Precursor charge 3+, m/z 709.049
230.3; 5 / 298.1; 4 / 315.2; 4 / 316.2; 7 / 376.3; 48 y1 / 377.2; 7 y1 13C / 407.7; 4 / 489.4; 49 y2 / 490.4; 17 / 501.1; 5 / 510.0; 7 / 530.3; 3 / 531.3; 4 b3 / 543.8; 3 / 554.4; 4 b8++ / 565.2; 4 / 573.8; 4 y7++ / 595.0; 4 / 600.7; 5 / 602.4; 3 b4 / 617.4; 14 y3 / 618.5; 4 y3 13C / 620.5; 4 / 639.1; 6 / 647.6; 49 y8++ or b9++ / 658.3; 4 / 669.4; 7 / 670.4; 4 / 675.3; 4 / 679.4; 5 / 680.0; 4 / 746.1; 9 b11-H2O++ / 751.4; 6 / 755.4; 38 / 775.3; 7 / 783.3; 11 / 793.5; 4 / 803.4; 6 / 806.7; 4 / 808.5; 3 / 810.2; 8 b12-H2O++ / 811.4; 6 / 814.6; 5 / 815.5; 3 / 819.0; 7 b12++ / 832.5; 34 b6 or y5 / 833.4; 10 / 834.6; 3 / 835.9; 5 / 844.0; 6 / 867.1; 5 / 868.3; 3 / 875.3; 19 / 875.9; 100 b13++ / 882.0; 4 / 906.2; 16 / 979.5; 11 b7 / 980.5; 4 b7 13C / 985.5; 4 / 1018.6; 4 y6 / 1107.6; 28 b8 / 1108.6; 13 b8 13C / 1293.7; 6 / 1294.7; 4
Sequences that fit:
  [+229.1629]-VSDATEFQWQSQLK[+229.1629], 0.99
Mods: a TMT 6/10/11-plex tag on the N-terminus and a TMT 6/10/11-plex tag on K14
Calculated mass: 2124.1257 Da
Precursor neutral mass: 2124.125 Da
Residues whose order the peaks leave open: V1-D3, T5-F7, W9-S11

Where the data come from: The sample comes from Pelagomonas calceolata. Sample conditions: strain: CCMP1756; material: cells; medium: Aquil synthetic seawater; mixed conditions: iron replete, deplete and resupply at high and low light, day and night, plus pooled reference; fraction: 10. Protein cleavage by trypsin. Setup: LTQ Orbitrap Velos, CID. Low-resolution MS/MS; allow 0.5 m/z on fragment masses.